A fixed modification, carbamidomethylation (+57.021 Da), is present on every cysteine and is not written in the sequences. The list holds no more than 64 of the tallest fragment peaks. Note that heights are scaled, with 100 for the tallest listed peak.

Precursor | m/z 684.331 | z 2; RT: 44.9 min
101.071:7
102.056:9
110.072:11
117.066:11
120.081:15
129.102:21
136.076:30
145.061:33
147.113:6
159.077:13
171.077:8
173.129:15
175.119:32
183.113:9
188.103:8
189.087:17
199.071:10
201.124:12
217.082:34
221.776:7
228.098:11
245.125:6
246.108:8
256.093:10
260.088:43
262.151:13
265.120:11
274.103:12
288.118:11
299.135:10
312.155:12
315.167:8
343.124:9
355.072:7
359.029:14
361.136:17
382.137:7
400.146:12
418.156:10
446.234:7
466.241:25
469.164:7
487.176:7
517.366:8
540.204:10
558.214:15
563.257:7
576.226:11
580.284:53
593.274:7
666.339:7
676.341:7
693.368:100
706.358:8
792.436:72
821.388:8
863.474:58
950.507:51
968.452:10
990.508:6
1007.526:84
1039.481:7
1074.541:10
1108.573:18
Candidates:
#1 SGDTGSAVLNGFSR - near certain, 99%
Modified residues: none
Elemental formula: C56H90N18O22
Monoisotopic mass: 1366.6477 Da
Matched intensity: 73%
Backbone bonds with an ion: 11 of 13
Source protein: Threonine synthase-like 1 (THNSL1, Q8IYQ7)
Location: 379-392
Species: Homo sapiens
Precursor neutral mass: 1366.647 Da
What each peak is: 175.119 (y1), 262.151 (y2), 466.241 (y4), 580.284 (y5), 693.368 (y6), 792.436 (y7), 863.474 (y8), 950.507 (y9), 1007.526 (y10), 1108.573 (y11), 145.061 (b2), 260.088 (b3), 361.136 (b4), 418.156 (b5), 576.226 (b7), 245.125 (y2-NH3), 563.257 (y5-NH3), 676.341 (y6-NH3), 990.508 (y10-NH3), 343.124 (b4-H2O), 400.146 (b5-H2O), 487.176 (b6-H2O), 558.214 (b7-H2O), 117.066 (a2), 159.077 (internal TG), 189.087 (internal DT-CO), 199.071 (internal DT-H2O), 217.082 (internal DT), 228.098 (internal TGS-H2O), 246.108 (internal TGS), 256.093 (internal GDT-H2O), 274.103 (internal GDT), 315.167 (internal GSAV), 120.081 (immonium F)

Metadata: The sample is from Homo sapiens. Conditions of this sample: material: liver tissue; method: LC-MS/MS, Q Exactive HF. The method of fragmentation was HCD.